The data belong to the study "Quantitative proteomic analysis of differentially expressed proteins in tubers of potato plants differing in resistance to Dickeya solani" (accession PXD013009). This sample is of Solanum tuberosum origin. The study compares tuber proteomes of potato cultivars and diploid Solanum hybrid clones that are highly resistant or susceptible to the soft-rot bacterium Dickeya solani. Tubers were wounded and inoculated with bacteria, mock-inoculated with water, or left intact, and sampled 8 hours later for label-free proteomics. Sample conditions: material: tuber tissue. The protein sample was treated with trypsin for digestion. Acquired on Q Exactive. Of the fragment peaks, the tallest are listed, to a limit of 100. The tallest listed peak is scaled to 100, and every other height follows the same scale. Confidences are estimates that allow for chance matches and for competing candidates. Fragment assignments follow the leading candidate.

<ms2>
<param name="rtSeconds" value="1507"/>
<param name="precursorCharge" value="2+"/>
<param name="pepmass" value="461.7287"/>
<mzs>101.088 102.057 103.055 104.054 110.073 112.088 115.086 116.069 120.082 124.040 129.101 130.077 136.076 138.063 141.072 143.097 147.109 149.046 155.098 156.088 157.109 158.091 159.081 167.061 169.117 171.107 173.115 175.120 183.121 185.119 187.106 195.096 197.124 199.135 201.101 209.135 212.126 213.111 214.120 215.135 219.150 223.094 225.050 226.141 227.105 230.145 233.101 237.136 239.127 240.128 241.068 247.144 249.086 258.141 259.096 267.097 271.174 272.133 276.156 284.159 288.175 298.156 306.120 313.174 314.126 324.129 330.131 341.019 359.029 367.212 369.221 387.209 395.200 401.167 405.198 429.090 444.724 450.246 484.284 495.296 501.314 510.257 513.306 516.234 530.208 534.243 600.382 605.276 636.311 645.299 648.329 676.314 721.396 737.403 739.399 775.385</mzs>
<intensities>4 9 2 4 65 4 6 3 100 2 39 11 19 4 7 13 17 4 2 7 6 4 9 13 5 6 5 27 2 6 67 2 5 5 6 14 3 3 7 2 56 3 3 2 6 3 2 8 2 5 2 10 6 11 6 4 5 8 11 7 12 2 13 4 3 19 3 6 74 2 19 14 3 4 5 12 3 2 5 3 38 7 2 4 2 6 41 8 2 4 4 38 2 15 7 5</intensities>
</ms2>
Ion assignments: 276.156 [y2 +EK]; 405.198 [y3 +E]; 534.243 [y4 +E]; 605.276 [y5 +A]; 676.314 [y6 +A]; 775.385 [y7 +V]; 247.144 [b2 +FV]; 129.101 [y1-18]; 258.141 [y2-18]; 516.234 [y4-18]; 219.150 [a2]; 330.131 [int AEE]; 401.167 [int AAEE]; 120.082 [immonium F]
What it could be:
- FVAAEEEK (99%)
Modifications: none
Elemental formula: C41H63N9O15
Precursor error: -1.6 ppm
Precursor neutral mass: 921.443 Da